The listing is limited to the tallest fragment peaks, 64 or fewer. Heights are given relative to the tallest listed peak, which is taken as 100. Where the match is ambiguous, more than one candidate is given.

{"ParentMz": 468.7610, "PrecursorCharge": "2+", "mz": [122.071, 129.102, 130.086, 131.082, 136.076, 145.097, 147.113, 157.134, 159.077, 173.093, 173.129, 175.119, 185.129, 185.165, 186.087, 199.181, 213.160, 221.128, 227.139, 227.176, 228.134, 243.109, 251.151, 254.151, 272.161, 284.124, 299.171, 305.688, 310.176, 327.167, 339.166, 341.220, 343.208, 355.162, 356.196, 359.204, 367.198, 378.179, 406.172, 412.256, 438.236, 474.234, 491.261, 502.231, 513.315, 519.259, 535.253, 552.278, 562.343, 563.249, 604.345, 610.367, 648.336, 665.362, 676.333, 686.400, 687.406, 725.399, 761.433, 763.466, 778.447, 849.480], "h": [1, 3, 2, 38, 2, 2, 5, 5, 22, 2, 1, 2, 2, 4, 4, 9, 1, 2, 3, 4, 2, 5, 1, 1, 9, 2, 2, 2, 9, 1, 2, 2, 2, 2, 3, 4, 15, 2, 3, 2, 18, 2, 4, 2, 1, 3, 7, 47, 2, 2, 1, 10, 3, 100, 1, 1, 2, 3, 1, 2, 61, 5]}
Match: SAILNAGYK
Est. probability: 0.65
Also possible: SALLNAGYK - 0.35
Neutral mass: 935.507 Da
Ion assignments, assuming the first:
129.102,y1-H2O
130.086,y1-NH3
131.082,a2
136.076,immonium Y
147.113,y1
157.134,int(AI-CO)
159.077,b2
185.129,int(AI)
186.087,int(NA)
199.181,int(IL-CO)
227.176,int(IL)
228.134,int(LN)
243.109,int(NAG)
254.151,b3-H2O
272.161,b3
299.171,int(LNA)
310.176,y2
341.220,int(ILN)
356.196,int(LNAG)
367.198,y3
406.172,int(NAGY)
412.256,int(AILN)
438.236,y4
535.253,y5-NH3
552.278,y5
648.336,y6-NH3
665.362,y6
778.447,y7
849.480,y8

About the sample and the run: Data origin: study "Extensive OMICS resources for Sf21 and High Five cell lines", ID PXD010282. Species in the dataset: Spodoptera frugiperda and Trichoplusia ni. The peptides come from proteins digested with trypsin. These are deconvoluted peaks, so an ion of higher charge, the precursor included, can appear at its 1+ m/z.